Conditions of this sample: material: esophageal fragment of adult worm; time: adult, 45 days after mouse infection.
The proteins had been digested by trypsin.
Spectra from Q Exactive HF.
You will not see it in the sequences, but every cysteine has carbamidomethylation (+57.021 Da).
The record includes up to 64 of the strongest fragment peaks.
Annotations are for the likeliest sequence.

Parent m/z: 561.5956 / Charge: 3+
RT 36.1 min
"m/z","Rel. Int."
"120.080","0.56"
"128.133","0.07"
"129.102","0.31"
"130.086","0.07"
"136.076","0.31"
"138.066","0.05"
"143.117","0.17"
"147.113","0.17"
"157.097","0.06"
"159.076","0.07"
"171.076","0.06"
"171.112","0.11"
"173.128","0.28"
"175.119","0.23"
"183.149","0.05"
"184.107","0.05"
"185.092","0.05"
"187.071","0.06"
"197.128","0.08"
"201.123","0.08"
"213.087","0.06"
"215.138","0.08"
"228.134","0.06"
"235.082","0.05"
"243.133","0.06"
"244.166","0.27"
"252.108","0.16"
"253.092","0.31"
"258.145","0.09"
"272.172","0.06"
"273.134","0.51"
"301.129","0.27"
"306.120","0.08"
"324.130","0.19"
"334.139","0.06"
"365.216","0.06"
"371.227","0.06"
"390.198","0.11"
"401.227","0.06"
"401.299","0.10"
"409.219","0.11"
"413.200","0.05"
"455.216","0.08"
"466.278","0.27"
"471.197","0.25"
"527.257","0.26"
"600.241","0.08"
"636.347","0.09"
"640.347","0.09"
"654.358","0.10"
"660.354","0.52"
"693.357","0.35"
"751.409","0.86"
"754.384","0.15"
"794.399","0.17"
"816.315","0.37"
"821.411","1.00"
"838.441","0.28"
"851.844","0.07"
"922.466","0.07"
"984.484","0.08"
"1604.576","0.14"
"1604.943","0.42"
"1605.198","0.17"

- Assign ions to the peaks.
  147.113 y1 +K, 390.198 y3 +NE, 527.257 y4 +H, 640.347 y5 +I, 754.384 y6 +N, 253.092 b2 +HD, 324.130 b3 +A, 471.197 b4 +F, 600.241 b5 +E, 816.315 b7 +TD, 129.102 y1-H2O, 130.086 y1-NH3, 258.145 y2-H2O, 235.082 b2-H2O, 306.120 b3-H2O, 334.139 internal-DAF, 120.080 imm F

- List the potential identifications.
  HDAFETDLNIHNEK, probability 0.99
Probably mixed in: LGLSPSTPPPR [z=2] - 171.112 b2, 175.119 y1, 272.172 y2, 371.227 b4, 466.278 y4, 654.358 y6, 751.409 y7, 838.441 y8